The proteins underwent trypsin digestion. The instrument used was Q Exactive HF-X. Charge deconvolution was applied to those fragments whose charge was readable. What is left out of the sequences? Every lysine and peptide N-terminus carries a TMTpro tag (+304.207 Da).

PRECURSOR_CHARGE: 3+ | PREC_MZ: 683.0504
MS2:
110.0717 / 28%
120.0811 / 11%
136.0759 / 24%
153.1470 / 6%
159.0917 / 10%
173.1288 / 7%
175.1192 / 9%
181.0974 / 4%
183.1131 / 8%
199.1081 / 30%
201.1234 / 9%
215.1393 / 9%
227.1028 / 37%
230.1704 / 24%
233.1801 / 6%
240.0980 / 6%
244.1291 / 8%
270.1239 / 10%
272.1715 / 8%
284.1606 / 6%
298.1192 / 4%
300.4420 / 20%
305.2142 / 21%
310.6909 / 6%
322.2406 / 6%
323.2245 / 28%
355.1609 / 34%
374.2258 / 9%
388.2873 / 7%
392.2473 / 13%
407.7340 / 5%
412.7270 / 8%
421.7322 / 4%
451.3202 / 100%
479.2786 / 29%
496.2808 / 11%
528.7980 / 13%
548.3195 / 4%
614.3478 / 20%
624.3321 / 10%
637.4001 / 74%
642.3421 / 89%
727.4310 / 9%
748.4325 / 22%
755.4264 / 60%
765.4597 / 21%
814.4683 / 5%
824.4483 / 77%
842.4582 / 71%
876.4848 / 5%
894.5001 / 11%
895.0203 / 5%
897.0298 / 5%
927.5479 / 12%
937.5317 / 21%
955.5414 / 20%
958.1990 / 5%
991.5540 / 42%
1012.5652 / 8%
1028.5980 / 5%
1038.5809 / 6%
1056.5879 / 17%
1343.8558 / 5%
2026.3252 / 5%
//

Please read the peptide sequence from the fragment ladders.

The precursor m/z of 683.0504 at charge 3+ translates to a neutral mass of 2046.129 Da.

y ladder from the C-terminus, baseline water + proton = 19.018:
y1 451.3202: +432.3024 = K(+304.21)
y2 637.4001: +186.0799 = W
y3 765.4597: +128.0596 = Q
y4 894.5001: +129.0404 = E
y5 991.5540: +97.0539 = P
MH+ exceeds the last y ion by 1055.58, corresponding to a gap (residues unknown)

We read the b series from the N-terminus, starting from a proton (1.007):
b1 392.2473: +391.2400 = S with the terminal +304.21
b2 479.2786: +87.0313 = S
b3 642.3421: +163.0635 = Y
b4 755.4264: +113.0843 = L/I
b5 842.4582: +87.0318 = S
b6 955.5414: +113.0832 = L/I
b7 1056.5879: +101.0465 = T

The match is the peptide SSYLSLTPEQWK. Its calculated mass is 2046.128 Da. The steps do not tell L from I, so the letters chosen there are not shown by the ladders.

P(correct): 99%
Assignments:
- 136.0759: immonium Y
- 159.0917: immonium W
- 173.1288: int(LS-CO)
- 181.0974: int(TP-H2O)
- 183.1131: int(LS-H2O)
- 199.1081: int(TP)
- 201.1234: int(LS)
- 215.1393: int(LT)
- 227.1028: int(PE)
- 305.2142: tag ion
- 310.6909: y2-NH3 2+
- 355.1609: int(PEQ)
- 392.2473: b1
- 451.3202: y1
- 479.2786: b2
- 496.2808: y5 2+
- 614.3478: a3
- 624.3321: b3-H2O
- 637.4001: y2
- 642.3421: b3
- 727.4310: a4
- 748.4325: y3-NH3
- 755.4264: b4
- 765.4597: y3
- 814.4683: a5
- 824.4483: b5-H2O
- 842.4582: b5
- 876.4848: y4-H2O
- 894.5001: y4
- 927.5479: a6
- 937.5317: b6-H2O
- 955.5414: b6
- 991.5540: y5
- 1028.5980: a7
- 1038.5809: b7-H2O
- 1056.5879: b7